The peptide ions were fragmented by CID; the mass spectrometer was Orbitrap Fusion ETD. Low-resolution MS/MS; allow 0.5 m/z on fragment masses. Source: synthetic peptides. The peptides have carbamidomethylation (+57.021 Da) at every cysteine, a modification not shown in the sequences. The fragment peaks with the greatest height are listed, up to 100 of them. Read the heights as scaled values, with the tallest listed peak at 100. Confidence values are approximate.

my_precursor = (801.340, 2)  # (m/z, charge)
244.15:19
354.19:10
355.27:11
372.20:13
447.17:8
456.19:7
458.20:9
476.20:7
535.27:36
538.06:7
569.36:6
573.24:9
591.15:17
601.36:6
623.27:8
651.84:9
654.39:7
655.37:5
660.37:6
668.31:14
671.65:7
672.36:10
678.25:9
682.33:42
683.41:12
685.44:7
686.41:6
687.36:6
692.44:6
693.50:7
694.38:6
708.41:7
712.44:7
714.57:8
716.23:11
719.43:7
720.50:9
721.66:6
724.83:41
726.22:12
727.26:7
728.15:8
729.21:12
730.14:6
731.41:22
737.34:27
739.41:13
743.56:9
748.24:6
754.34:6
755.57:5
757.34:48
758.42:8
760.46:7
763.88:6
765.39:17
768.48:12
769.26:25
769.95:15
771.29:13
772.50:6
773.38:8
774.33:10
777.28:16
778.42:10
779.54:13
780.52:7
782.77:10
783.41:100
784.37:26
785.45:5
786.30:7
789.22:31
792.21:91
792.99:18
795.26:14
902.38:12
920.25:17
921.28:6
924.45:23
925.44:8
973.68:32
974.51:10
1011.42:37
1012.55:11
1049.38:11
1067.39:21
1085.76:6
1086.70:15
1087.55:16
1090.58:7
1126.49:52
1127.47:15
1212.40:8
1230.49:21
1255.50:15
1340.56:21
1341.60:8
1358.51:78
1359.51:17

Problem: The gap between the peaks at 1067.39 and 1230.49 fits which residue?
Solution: Peak-to-peak difference 163.10; matches tyrosine (Y), residue mass 163.06.

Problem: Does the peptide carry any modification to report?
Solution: Yes. On the peptide: oxidation on M10.

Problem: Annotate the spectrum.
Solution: 244.15 y2 +PK, 372.20 y3 +Q, 535.27 y4 +Y, 682.33 y5 +M(+15.99), 795.26 y6 +L, 924.45 y7 +E, 1011.42 y8 +S, 1126.49 y9 +D, 1255.50 y10 +E, 729.21 y12^2 +DS, 476.20 b5, 591.15 b6 +D, 678.25 b7 +S, 920.25 b9 +EL, 1067.39 b10 +M(+15.99), 1230.49 b11 +Y, 1358.51 b12 +Q, 354.19 y3-H2O, 458.20 b5-H2O, 573.24 b6-H2O, 789.22 b8-H2O, 902.38 b9-H2O, 1049.38 b10-H2O, 1212.40 b11-H2O, 1340.56 b12-H2O, 792.21 p-H2O^2, 683.41 y5 M+1, 921.28 b9 M+1, 925.44 y7 M+1, 1012.55 y8 M+1, 1127.47 y9 M+1, 1359.51 b12 M+1

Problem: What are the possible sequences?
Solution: GSDSEDSELM(+15.99)YQPK
Certainty: 0.99

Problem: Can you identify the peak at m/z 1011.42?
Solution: At m/z 1011.42: y8, corresponding to the last 8 residues (SELMYQPK), charge 1+.

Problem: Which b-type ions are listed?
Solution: b5, b6, b7, b9, b10, b11 and b12.

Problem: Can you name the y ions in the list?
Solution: y2, y3, y4, y5, y6, y7, y8, y9, y10 and y12.